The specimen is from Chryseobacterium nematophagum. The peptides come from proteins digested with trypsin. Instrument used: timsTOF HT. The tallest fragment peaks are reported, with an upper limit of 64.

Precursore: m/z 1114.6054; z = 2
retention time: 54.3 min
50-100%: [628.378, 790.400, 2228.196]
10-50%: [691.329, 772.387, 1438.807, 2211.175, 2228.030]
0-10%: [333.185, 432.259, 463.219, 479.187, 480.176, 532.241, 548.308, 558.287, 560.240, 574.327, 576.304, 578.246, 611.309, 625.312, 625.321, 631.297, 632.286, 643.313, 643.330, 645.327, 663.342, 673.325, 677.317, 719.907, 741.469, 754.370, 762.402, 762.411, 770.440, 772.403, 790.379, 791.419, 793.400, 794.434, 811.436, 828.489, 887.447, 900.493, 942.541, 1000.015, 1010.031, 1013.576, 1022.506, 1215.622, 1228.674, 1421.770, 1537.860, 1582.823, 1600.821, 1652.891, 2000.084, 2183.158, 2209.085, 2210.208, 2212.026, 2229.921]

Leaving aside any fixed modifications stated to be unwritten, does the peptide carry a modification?
Negative.

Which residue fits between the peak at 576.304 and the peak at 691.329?
The gap equals 115.025 and corresponds to aspartate (D), which has a residue mass of 115.027.

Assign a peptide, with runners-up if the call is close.
LVSEFDVPLNTANSIPVVTGR
Confidence: near certain

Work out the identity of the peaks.
* 333.185 = y3 +TGR
* 432.259 = y4 +V
* 628.378 = y6 +PV
* 741.469 = y7 +I
* 828.489 = y8 +S
* 942.541 = y9 +N
* 1013.576 = y10 +A
* 1228.674 = y12 +NT
* 1438.807 = y14 +PL
* 719.907 = y14++
* 1537.860 = y15 +V
* 1652.891 = y16 +D
* 900.493 = y17++ +F
* 576.304 = b5
* 691.329 = b6 +D
* 790.400 = b7 +V
* 887.447 = b8 +P
* 1215.622 = b11 +LNT
* 1600.821 = b15
* 1421.770 = y14-NH3
* 1000.015 = y19-NH3++
* 558.287 = b5-H2O
* 673.325 = b6-H2O
* 772.387 = b7-H2O
* 1582.823 = b15-H2O
* 548.308 = a5
* 762.402 = a7
* 2228.196 = precursor
* 463.219 = internal VSEF

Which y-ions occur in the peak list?
y3, y4, y6, y7, y8, y9, y10, y12, y14, y15, y16 and y17.

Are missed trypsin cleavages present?
No site was missed.

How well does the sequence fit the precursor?
The mass error is +5.1 ppm, as the calculated m/z is 1114.5997.

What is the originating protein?
CHRD domain-containing protein (D1631_07870, A0A3M7TEA7), residues 30 to 50; number of other genes with the same peptide: 1.